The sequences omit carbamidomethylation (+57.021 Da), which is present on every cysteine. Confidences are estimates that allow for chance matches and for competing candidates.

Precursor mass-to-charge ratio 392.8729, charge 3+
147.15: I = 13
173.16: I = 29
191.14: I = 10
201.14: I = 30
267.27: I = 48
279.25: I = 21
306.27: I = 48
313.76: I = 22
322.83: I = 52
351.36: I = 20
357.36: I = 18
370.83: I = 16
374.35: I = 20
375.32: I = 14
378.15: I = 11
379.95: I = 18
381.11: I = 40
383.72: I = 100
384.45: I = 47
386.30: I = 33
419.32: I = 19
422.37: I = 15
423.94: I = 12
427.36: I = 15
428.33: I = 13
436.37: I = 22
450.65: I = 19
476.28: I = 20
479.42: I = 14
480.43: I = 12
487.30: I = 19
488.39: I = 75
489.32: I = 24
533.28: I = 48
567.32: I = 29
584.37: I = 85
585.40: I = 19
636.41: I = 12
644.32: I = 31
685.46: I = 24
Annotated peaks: 306.27 is y2 +MR; 419.32 is y3 +L; 476.28 is y4 +G; 533.28 is y5 +G; 267.27 is y5^2; 644.32 is b6; 322.83 is b6^2; 351.36 is b7^2 +G; 379.95 is b8^2 +G; 436.37 is b9^2 +L; 313.76 is b6-H2O^2; 370.83 is b8-H2O^2; 427.36 is b9-H2O^2
Peptide: AKIDSEGGLMR (confident, 99%)
PTMs: none
Chemical formula: C48H85N15O17S
Calculated monoisotopic mass: 1175.5969 Da
Matched intensity: 33%
Cleavages seen: 4 of 10

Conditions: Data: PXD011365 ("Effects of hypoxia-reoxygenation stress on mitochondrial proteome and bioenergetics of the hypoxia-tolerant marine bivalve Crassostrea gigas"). Material from Magallana gigas was analysed. Recorded for this sample: material: gill mitochondria; extract: phosphoprotein-enriched mitochondrial proteins. Proteins were proteolysed with trypsin. The fragment scans are low resolution (about ±0.5 m/z).